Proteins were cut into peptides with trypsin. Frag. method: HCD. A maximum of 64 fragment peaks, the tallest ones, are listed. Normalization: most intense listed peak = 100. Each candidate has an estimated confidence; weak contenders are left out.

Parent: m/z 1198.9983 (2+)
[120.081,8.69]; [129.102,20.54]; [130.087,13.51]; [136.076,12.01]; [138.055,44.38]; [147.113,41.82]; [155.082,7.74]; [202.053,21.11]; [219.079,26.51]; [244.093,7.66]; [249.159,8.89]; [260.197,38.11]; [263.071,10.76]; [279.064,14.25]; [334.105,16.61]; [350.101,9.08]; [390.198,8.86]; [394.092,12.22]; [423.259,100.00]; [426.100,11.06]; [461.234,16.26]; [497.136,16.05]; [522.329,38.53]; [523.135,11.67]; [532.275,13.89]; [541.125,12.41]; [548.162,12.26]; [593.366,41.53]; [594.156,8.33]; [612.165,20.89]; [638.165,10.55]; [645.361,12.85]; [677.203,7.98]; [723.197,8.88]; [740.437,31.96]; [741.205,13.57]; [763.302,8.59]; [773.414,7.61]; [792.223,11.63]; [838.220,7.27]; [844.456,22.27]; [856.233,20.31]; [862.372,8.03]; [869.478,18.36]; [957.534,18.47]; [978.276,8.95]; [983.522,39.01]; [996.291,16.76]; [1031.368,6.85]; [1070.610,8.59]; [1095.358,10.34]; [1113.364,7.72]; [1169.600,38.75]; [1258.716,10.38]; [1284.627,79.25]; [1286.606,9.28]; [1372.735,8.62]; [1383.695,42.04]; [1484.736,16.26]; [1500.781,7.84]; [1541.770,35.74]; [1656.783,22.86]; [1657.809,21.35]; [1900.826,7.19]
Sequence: AM[Oxidation]DM[Dioxidation]DEDGTVDWNEFAVYLK, 0.90
Modifications: oxidation on M2 and dioxidation on M4; Theoretical neutral mass: 2395.9824 Da; Precursor mass error: -0.2 ppm; Observed mass: 2395.982 Da
Marked peaks: [(147.11, "y1 +K"), (260.20, "y2 +L"), (423.26, "y3 +Y"), (522.33, "y4 +V"), (593.37, "y5 +A"), (740.44, "y6 +F"), (869.48, "y7 +E"), (983.52, "y8 +N"), (1169.60, "y9 +W"), (1284.63, "y10 +D"), (1383.70, "y11 +V"), (1484.74, "y12 +T"), (1541.77, "y13 +G"), (1656.78, "y14 +D"), (219.08, "b2 +AM[Oxidation]"), (334.11, "b3 +D"), (497.14, "b4 +M[Dioxidation]"), (612.17, "b5 +D"), (741.21, "b6 +E"), (856.23, "b7 +D"), (1113.36, "b10 +GTV"), (129.10, "y1-H2O"), (130.09, "y1-NH3"), (155.08, "b2-CH4SO"), (548.16, "b5-CH4SO"), (594.16, "b5-H2O"), (677.20, "b6-CH4SO"), (723.20, "b6-H2O"), (838.22, "b7-H2O"), (996.29, "b9-H2O"), (1095.36, "b10-H2O"), (244.09, "NE internal"), (263.07, "M[Oxidation]D internal"), (279.06, "DM[Dioxidation] internal"), (394.09, "DM[Dioxidation]D internal"), (426.10, "M[Oxidation]DM[Dioxidation] internal"), (523.14, "DM[Dioxidation]DE internal"), (541.13, "M[Oxidation]DM[Dioxidation]D internal"), (120.08, "imm F"), (136.08, "imm Y")]